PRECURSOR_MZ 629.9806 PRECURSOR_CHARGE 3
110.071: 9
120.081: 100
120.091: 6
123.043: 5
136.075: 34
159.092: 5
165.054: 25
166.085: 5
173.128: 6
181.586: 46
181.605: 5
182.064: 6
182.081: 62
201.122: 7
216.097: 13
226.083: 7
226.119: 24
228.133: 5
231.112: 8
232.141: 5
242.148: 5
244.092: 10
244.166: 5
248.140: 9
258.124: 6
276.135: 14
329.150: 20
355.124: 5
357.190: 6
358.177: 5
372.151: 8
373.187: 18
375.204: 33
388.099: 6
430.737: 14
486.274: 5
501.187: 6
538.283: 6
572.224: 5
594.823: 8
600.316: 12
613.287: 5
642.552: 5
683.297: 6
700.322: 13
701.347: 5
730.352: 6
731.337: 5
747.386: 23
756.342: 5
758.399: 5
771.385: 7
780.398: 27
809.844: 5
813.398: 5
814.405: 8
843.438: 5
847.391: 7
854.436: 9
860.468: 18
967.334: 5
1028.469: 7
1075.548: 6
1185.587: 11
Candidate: QFVPQFISQLQNEFY - near certain
Modifications: none
Elemental formula: C90H126N20O25
Intensity explained: 59%
Cleavages seen: 7 of 14
Protein's organism: Homo sapiens
Specificity: one end was not made by the enzyme
Matched peaks:
120.08,imm F
136.08,imm Y
173.13,int(IS-CO)
182.08,y1
201.12,int(IS)
216.10,int(SQ)
226.08,int(NE-H2O)
226.12,int(PQ)
242.15,int(QL)
244.09,int(NE)
248.14,a2
258.12,b2-H2O
276.14,b2
329.15,y2
357.19,b3-H2O
358.18,b3-NH3
372.15,int(QNE)
373.19,int(PQF)
375.20,b3
486.27,int(PQFI)
600.32,b5
730.35,b6-NH3
747.39,b6
843.44,b7-NH3
860.47,b7
1028.47,y8

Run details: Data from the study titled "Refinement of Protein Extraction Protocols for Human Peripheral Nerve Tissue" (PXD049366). The material is from Homo sapiens. Conditions of this sample: material: sural nerve tissue, fresh frozen; extract: RIPA buffer then 8 M urea, Bullet Blender; dose: 4700 µg tissue. The protein sample was treated with trypsin for digestion. MS instrument: Orbitrap Eclipse | fragmentation: HCD.